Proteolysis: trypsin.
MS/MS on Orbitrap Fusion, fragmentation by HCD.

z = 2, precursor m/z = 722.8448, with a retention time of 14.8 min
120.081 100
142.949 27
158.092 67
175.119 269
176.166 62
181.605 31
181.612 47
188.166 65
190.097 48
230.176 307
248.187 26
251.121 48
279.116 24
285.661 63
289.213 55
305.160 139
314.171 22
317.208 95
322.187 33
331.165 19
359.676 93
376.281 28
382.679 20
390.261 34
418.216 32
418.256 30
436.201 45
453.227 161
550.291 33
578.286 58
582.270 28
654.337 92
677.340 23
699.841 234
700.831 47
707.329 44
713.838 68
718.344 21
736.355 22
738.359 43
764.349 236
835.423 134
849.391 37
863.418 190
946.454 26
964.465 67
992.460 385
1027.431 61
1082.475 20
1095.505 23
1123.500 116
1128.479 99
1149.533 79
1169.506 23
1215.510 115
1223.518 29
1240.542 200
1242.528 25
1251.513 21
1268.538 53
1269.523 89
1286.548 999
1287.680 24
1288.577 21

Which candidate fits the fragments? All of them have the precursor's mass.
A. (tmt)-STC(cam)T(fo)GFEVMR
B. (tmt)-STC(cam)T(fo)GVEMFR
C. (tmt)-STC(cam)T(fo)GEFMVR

(tmt)-STC(cam)T(fo)GVEMFR, listed as B.

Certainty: high, 90%
Fragment matches: y1+ at 175.119; y2+ at 322.187; y3+ at 453.227; y4+ at 582.270; y6+ at 738.359; y8+ at 1027.431; y9+ at 1128.479; b1+ at 317.208; b2+ at 418.256; b3+ at 578.286; b4+ at 707.329; b5+ at 764.349; b6+ at 863.418; b7+ at 992.460; b8+ at 1123.500; y1-NH3+ at 158.092; y2-NH3+ at 305.160; y3-NH3+ at 436.201; y7-H2O+ at 849.391; a2+ at 390.261; a3+ at 550.291; a5+ at 736.355; a6+ at 835.423; a7+ at 964.465; a8+ at 1095.505; precursor-H2O++ at 713.838; internal-MF-CO at 251.121; internal-MF at 279.116; imm(F) at 120.081